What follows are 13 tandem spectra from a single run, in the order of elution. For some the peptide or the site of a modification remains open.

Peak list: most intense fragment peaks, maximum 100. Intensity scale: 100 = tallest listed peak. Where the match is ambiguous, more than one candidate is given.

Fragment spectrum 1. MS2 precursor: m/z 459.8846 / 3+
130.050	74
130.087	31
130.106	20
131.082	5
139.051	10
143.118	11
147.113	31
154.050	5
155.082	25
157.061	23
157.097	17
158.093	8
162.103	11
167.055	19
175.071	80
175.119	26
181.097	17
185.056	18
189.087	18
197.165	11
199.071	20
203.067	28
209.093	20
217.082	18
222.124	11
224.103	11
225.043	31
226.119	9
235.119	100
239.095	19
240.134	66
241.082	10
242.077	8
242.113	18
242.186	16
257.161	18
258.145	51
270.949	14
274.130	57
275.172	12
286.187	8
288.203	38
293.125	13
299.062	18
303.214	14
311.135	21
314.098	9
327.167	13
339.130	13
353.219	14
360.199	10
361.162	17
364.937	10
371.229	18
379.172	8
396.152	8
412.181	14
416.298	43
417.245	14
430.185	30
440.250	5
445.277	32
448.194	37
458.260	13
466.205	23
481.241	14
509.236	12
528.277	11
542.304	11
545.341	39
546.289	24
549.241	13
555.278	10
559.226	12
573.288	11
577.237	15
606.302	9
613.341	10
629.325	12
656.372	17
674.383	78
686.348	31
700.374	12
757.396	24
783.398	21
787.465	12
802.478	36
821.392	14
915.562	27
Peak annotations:
ion	m/z
y1	147.113
y2	275.172
y4	445.277
y6	629.325
y7	686.348
y8	783.398
b2	235.119
b4	379.172
b5	466.205
y1-NH3	130.087
y2-H2O	257.161
y2-NH3	258.145
y3-NH3	371.229
b3-H2O	274.130
b4-H2O	361.162
b5-H2O	448.194
b6-H2O	577.237
int. PGS-H2O	224.103
int. GSD(-18.01)	242.077
int. PGS	242.113
int. PGSD(-18.01)	339.130
int. PGSD(-18.01)G	396.152
int. PGSD(-18.01)GL	509.236
Match: HPGSSEPGSD(-18.01)GLQK
ID confidence: 0.30
Lower-ranked matches: HPGSSEPGS(-18.01)DGLQK 0.25; HPGSSE(-18.01)PGSDGLQK 0.20; HPGSS(-18.01)EPGSDGLQK 0.15
These differ only in where the modification sits.
Measured neutral mass: 1376.632 Da

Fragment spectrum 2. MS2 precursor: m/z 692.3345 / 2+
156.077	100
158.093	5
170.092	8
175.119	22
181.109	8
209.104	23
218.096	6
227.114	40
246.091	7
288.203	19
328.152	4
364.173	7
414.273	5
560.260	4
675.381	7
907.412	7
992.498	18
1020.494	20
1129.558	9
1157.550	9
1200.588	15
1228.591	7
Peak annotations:
ion	m/z
y1	156.077
y2	227.114
y3	364.173
b2	246.091
b5	560.260
b8	907.412
b9	1020.494
b10	1157.550
b11	1228.591
y2-H2O	209.104
a2	218.096
a9	992.498
a10	1129.558
a11	1200.588
Match: NMASRPYSIHAH
ID confidence: 0.99
Mods: none
Source protein: Ceruloplasmin (CP, F6PQ46)
Position in protein: 826-837
Measured neutral mass: 1382.654 Da
Termini: one end was not made by the enzyme

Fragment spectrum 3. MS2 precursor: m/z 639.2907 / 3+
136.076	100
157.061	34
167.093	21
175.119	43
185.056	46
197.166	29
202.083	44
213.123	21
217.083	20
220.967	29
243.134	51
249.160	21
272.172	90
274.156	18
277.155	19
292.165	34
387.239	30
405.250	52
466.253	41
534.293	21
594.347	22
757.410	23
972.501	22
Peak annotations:
ion	m/z
y1	175.119
y2	272.172
y3	466.253
y4	594.347
y5	757.410
y7	972.501
b2	202.083
b2-NH3	185.056
int. ES	217.083
int. YK	292.165
immonium Y	136.076
Match: SNEGTYYESQYKH(+57.02)PR
ID confidence: 0.75
Lower-ranked matches: something else 0.25
Measured neutral mass: 1914.850 Da

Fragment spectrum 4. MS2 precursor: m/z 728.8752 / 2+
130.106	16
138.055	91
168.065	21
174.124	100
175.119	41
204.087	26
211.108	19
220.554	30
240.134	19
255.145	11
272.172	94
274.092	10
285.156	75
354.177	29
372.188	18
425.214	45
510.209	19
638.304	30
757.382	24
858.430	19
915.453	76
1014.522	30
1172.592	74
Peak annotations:
ion	m/z
y1	175.119
y2	272.172
y8	858.430
y9	915.453
y10	1014.522
y12	1172.592
b2	285.156
b3	372.188
b8	757.382
y2-NH3	255.145
b3-H2O	354.177
b4-H2O	425.214
Match: (+57.02)-VQSAVGTGPTTEPR
ID confidence: 0.70
Lower-ranked matches: something else 0.30
Measured neutral mass: 1455.736 Da

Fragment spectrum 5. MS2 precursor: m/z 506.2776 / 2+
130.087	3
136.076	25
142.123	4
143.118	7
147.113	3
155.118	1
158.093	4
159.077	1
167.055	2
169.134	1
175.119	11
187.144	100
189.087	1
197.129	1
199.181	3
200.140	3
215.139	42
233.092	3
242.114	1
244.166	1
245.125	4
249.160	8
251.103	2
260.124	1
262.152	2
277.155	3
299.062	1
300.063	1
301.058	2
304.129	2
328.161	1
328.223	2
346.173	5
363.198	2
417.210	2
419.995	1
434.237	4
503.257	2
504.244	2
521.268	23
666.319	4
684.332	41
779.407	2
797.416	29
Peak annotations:
ion	m/z
y1	175.119
y2	262.152
y3	363.198
y4	434.237
y5	521.268
y6	684.332
y7	797.416
b2	215.139
b3	328.223
y1-NH3	158.093
y2-NH3	245.125
y3-NH3	346.173
y4-NH3	417.210
y5-H2O	503.257
y5-NH3	504.244
y6-H2O	666.319
y7-H2O	779.407
b2-H2O	197.129
a2	187.144
int. SA	159.077
int. TS	189.087
int. YS-H2O	233.092
int. SAT-H2O	242.114
int. IY-CO	249.160
int. YS	251.103
int. SAT	260.124
int. IY	277.155
immonium Y	136.076
Match: TLIYSATSR
ID confidence: 0.75
Lower-ranked matches: something else 0.25
Measured neutral mass: 1010.541 Da

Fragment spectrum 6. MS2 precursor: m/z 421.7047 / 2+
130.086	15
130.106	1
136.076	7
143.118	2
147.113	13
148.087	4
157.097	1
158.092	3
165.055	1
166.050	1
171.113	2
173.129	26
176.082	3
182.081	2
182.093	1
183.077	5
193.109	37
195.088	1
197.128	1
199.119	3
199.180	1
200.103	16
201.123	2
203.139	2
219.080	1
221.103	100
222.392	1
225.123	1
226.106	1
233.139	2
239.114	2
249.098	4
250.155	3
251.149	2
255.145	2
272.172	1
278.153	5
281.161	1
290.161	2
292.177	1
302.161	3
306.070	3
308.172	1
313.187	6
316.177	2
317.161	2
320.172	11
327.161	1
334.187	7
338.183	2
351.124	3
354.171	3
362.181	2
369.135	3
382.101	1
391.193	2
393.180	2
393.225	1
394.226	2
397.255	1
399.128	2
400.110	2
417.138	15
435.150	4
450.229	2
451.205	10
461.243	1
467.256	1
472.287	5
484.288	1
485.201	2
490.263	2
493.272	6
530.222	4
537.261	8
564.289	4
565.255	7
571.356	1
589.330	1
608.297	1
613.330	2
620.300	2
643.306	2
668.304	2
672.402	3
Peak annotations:
ion	m/z
y1	147.113
y2	278.153
y3	417.138
y4	530.222
y5	643.306
b2	200.103
b3	313.187
b5	565.255
y1-NH3	130.086
y3-H2O	399.128
y3-NH3	400.110
b2-H2O	182.093
b2-NH3	183.077
a5	537.261
Match: AQLIDMK with an aluminium ion in place of three protons (+23.958 Da) (unlocalised)
ID confidence: 0.90
Source protein: Fibrinogen alpha chain (FGA, A0A3Q2HTG2)
Position in protein: 158-164
Measured neutral mass: 841.395 Da

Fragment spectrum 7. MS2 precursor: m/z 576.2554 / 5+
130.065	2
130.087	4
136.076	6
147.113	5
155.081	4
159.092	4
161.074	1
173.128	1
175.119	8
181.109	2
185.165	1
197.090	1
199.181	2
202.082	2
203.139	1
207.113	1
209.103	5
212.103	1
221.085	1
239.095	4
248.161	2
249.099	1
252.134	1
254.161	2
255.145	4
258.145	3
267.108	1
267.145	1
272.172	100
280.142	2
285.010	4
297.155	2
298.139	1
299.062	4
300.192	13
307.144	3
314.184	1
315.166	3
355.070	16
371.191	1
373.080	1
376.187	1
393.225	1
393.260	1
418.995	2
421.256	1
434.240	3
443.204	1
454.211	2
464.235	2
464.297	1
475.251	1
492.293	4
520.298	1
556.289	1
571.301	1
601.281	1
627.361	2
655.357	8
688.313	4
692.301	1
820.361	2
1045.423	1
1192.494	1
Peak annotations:
ion	m/z
y1	147.113
y2	248.161
y3	434.240
y4	571.301
y8	1045.423
y9	1192.494
b4	421.256
b5	492.293
b6	655.357
b20(3+)	688.313
y1-NH3	130.087
a2	185.165
a4	393.260
a5	464.297
a6	627.361
immonium Y	136.076
immonium W	159.092
Match: VLAHAYPPGPGMNGDAHFDDDEHWTK
ID confidence: 0.90
Mods: none
Source protein: Stromelysin-1 (MMP3, Q28397)
Position in protein: 180-205
Measured neutral mass: 2876.241 Da

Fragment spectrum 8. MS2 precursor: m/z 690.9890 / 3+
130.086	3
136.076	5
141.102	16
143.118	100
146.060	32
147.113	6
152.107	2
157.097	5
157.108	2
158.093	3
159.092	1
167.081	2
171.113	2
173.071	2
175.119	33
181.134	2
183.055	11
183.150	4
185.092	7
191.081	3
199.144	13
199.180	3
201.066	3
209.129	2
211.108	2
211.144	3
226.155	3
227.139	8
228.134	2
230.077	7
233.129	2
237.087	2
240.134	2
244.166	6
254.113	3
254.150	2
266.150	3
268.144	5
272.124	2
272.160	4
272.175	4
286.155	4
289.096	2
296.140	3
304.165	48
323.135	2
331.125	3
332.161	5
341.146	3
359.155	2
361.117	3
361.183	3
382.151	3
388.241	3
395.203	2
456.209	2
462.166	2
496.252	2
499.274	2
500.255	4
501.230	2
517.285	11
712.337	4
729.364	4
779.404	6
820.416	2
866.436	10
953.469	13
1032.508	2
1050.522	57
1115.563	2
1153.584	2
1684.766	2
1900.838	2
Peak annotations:
ion	m/z
y1	175.119
y3	388.241
y4	517.285
y6	729.364
y14	1684.766
y16	1900.838
b1	171.113
b2	272.160
b4	501.230
y1-H2O	157.108
y1-NH3	158.093
y4-H2O	499.274
y4-NH3	500.255
y6-NH3	712.337
y10-NH3	1115.563
b2-H2O	254.150
a1	143.118
a2	244.166
int. C(+57.02)AG	289.096
int. TDN	331.125
int. DNM	361.117
int. TDNM	462.166
Match: (+57.02)-ITDNMFC(+57.02)AGFKPDEGRR
ID confidence: 0.90
Mods: carbamidomethylation on the N-terminus and carbamidomethylation on C7
Source protein: Prothrombin (F2, F7BFJ1)
Position in protein: 544-560
Measured neutral mass: 2069.945 Da

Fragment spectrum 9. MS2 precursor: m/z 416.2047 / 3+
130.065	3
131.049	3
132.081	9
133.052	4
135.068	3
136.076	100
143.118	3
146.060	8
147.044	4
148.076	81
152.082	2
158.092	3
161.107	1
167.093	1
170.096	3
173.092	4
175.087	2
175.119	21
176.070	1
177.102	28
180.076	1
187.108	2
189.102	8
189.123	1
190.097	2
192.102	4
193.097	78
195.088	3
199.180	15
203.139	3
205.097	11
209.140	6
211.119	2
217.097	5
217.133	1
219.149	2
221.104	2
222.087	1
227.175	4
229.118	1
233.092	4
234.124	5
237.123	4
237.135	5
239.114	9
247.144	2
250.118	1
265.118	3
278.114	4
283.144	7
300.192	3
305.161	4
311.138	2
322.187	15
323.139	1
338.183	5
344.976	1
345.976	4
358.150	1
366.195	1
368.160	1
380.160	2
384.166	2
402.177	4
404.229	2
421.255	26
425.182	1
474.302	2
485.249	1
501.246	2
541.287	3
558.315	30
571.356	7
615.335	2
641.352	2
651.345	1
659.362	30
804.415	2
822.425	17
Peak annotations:
ion	m/z
y1	175.119
y2	322.187
y3	421.255
y4	558.315
y5	659.362
y6	822.425
y7(2+)	485.249
b2	278.114
b3	425.182
y1-NH3	158.092
y2-NH3	305.161
y3-NH3	404.229
y4-NH3	541.287
y5-H2O	641.352
y6-H2O	804.415
a1	193.097
a2	250.118
int. GF-CO	177.102
int. GF	205.097
int. HV-CO	209.140
int. TH-CO	211.119
int. VF-CO	219.149
int. TH-H2O	221.104
int. YT-CO	237.123
int. HV	237.135
int. TH	239.114
int. VF	247.144
int. YT	265.118
int. FY-CO	283.144
int. FY	311.138
int. THV	338.183
int. GFY	368.160
int. YTH-H2O	384.166
int. YTH	402.177
int. YTHV	501.246
immonium Y	136.076
Match: (+57.02)-YGFYTHVFR
ID confidence: 0.70
Lower-ranked matches: something else 0.30
Measured neutral mass: 1245.592 Da

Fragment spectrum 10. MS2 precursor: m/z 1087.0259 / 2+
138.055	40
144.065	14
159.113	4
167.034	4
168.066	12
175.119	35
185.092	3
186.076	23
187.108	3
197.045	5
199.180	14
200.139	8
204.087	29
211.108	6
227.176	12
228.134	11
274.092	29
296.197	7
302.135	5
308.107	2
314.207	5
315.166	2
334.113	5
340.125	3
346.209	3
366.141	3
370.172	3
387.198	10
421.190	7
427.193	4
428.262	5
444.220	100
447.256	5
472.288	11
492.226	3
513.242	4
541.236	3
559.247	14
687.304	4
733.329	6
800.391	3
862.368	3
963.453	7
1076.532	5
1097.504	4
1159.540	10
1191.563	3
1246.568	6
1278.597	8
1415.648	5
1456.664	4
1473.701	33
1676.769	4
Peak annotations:
ion	m/z
y1	175.119
y3	387.198
y4	444.220
y5	559.247
y6	687.304
y7	800.391
y8	963.453
y9	1076.532
y10	1191.563
y11	1278.597
y12	1415.648
b2	227.176
b3	314.207
b10	1097.504
y3-NH3	370.172
y4-NH3	427.193
y5-H2O	541.236
b3-H2O	296.197
a2	199.180
int. SV-CO	159.113
int. SV	187.108
int. SVD	302.135
int. HSD	340.125
Match: LISVDTEHSDIYLQN(+0.98)GPDR
ID confidence: 0.99
Mods: deamidation on N15
Source protein: Ceruloplasmin (CP, F6PQ46)
Position in protein: 43-61
Measured neutral mass: 2172.037 Da

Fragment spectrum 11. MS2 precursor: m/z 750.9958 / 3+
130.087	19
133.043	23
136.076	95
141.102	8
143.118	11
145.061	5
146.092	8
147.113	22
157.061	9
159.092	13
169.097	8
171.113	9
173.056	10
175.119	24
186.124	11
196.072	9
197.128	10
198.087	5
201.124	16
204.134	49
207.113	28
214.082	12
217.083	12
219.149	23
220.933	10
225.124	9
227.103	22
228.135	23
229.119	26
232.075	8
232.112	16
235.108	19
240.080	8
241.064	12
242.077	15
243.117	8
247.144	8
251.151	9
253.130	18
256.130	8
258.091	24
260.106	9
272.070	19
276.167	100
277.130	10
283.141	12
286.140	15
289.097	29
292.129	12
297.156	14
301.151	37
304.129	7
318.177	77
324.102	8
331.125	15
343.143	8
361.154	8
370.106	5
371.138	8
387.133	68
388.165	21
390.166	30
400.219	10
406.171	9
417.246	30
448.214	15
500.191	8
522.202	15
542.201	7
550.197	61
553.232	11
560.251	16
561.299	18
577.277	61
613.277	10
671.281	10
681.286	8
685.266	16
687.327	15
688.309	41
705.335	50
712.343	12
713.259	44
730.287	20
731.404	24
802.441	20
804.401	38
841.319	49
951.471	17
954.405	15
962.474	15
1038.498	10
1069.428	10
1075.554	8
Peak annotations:
ion	m/z
y1	147.113
y2	204.134
y3	318.177
y4	417.246
y5	577.277
y6	705.335
y7	804.401
y8	951.471
y9	1038.498
b2	258.091
b3	387.133
b4	550.197
b5	713.259
b6	841.319
b7	954.405
b8	1069.428
y1-NH3	130.087
y2-H2O	186.124
y3-NH3	301.151
y4-NH3	400.219
y5-NH3	560.251
y6-NH3	688.309
b2-H2O	240.080
a1	133.043
a4	522.202
a5	685.266
int. GS	145.061
int. DG	173.056
int. LD-CO	201.124
int. SF-CO	207.113
int. FV-CO	219.149
int. PE	227.103
int. VQ	228.135
int. LD	229.119
int. C(+57.02)V-CO	232.112
int. SF	235.108
int. FV	247.144
int. C(+57.02)V	260.106
int. LDG	286.140
int. QC(+57.02)	289.097
int. YQ	292.129
int. VQC(+57.02)	388.165
int. PEY	390.166
int. PEYY	553.232
int. PEYYQ	681.286
immonium Y	136.076
Match: C(+57.02)PEYYQLDGSSFVQC(+57.02)VNGK
ID confidence: 0.75
Lower-ranked matches: something else 0.25
Measured neutral mass: 2249.966 Da

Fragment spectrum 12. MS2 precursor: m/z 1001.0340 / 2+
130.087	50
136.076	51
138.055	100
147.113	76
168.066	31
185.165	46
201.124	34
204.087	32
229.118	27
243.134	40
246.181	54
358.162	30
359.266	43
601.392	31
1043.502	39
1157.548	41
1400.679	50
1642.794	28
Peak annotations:
ion	m/z
y1	147.113
y2	246.181
y3	359.266
y5	601.392
b9	1043.502
b10	1157.548
b12	1400.679
b14	1642.794
y1-NH3	130.087
int. DL-CO	201.124
int. DL	229.118
int. EL	243.134
int. DLE	358.162
Match: DTEGLRQ(+0.98)ELNKDLELVK
ID confidence: 0.70
Lower-ranked matches: DTEGLRQELN(+0.98)KDLELVK 0.10; something else 0.20
These differ only in where the modification sits.
Measured neutral mass: 2000.053 Da

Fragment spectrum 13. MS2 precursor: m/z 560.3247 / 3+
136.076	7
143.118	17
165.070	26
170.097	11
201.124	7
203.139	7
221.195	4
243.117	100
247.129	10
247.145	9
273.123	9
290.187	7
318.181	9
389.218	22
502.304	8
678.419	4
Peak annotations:
ion	m/z
y6	678.419
b2	318.181
b3	389.218
b4	502.304
a1	143.118
a2	290.187
Match: (+57.02)-IFAIPPSFAGIFLTK
ID confidence: 0.40
Lower-ranked matches: something else 0.60
Measured neutral mass: 1677.952 Da

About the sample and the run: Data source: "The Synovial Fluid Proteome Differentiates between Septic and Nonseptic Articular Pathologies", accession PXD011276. The specimen is from Equus caballus. The study profiles the equine synovial fluid proteome to find protein markers that separate septic from non-septic joint disease, and osteoarthritis from osteochondrosis. Synovial fluid from clinically diagnosed horses and from healthy abattoir joints was compared by label-free quantitative proteomics. The runs here cover the healthy, osteoarthritis and osteochondrosis groups. Experimental condition: material: synovial fluid; health: osteoarthritis; extract: ProteoMiner low-abundance protein enrichment, on-bead tryptic digest. Digested with trypsin. Instrument | Q Exactive.